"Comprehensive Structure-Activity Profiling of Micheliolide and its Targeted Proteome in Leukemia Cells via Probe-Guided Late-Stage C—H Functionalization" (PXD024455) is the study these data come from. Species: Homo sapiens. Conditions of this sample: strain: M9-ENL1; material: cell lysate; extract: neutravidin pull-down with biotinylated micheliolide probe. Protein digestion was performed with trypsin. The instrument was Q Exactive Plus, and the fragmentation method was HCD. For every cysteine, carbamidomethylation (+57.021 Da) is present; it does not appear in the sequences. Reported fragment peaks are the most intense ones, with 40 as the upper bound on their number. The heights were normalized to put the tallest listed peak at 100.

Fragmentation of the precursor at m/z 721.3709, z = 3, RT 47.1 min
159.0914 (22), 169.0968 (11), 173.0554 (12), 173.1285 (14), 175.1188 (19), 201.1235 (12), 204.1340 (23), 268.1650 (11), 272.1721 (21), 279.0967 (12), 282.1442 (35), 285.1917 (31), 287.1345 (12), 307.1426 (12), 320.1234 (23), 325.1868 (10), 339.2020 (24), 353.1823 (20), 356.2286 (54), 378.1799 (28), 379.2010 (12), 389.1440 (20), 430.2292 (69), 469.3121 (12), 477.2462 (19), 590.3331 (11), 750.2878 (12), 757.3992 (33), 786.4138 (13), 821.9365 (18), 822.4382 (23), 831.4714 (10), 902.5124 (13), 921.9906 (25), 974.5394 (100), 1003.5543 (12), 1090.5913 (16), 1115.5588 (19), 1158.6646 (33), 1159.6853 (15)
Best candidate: DGFSLASQLKSEELNLPEGK
Conf.: 0.90
Lower-ranked matches: none
PTMs: none
Elemental formula: C94H152N24O34
Bonds covered: 7 of 19
Peak assignments:
y2	204.1340
y4	430.2292
y10	1115.5588
y14²⁺	786.4138
y15²⁺	821.9365
y17²⁺	921.9906
b2	173.0554
b3	320.1234
b4-H2O	389.1440
int. ASQ	287.1345
int. NLP	325.1868
y15²⁺ isotope	822.4382